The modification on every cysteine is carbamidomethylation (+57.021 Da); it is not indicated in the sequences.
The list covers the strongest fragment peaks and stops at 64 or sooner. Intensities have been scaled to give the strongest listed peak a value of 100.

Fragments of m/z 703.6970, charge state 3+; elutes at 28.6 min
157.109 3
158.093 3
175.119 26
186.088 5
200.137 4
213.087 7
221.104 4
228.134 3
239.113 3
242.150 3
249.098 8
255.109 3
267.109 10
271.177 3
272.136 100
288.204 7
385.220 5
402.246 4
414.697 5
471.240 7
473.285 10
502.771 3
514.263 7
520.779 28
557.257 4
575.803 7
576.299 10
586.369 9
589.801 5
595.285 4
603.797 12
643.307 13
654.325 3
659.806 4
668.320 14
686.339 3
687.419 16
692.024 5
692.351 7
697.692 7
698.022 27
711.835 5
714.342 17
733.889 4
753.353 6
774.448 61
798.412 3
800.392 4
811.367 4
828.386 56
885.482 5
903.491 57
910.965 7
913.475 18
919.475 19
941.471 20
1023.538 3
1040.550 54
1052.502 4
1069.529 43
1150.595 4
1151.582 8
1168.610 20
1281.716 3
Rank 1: RDLEEANIQHESTLANLR, probability 99%
Mods: none | Formula: C87H145N29O32 | Mass error: +3.8 ppm | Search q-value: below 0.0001 | Observed mass: 2108.069 Da | Order not shown by the fragments: R1-D2
Ion assignments:
b2	272.136
y7	774.448
y8	903.491
b7	828.386
y9	1040.550
b9	1069.529
y9^2+	520.779
precursor-NH3^3+	698.022
y1	175.119
y10	1168.610
b8	941.471
y16^2+	919.475
a8	913.475
b6	714.342
y6	687.419
b11^2+	668.320
b5	643.307
b10^2+	603.797
y10-NH3^2+	576.299
internal-HE	267.109
y4	473.285
y5	586.369
y10-NH3	1151.582
internal-HE-H2O	249.098
y2	288.204
y10-H2O^2+	575.803
precursor-H2O^3+	697.692
y16-NH3^2+	910.965
b8^2+	471.240
b4	514.263
b13-H2O^2+	753.353
b7^2+	414.697
b3	385.220
internal-AN	186.088
y8-H2O	885.482
b12^2+	711.835
y13^2+	733.889
b9-NH3	1052.502
b7-NH3	811.367
b10-NH3^2+	595.285
b11-NH3^2+	659.806
y3	402.246
a7	800.392
y10-H2O	1150.595
b2-NH3	255.109
internal-HE-CO	239.113
y14^2+	798.412
internal-NI	228.134
y1-NH3	158.093
y1-H2O	157.109
y2-NH3	271.177
internal-IQ	242.150

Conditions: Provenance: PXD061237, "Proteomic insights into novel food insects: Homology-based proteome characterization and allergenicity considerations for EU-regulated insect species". Six edible insect species were profiled by nanoflow LC-MS/MS to build homology-based protein databases and detect allergens. The design compares species rather than treatments. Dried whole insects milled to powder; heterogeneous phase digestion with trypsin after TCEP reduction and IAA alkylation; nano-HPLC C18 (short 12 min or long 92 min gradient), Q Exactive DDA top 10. Experimental condition: material: dried whole insect powder. Proteins were digested with trypsin. Source instrument: Q Exactive HF.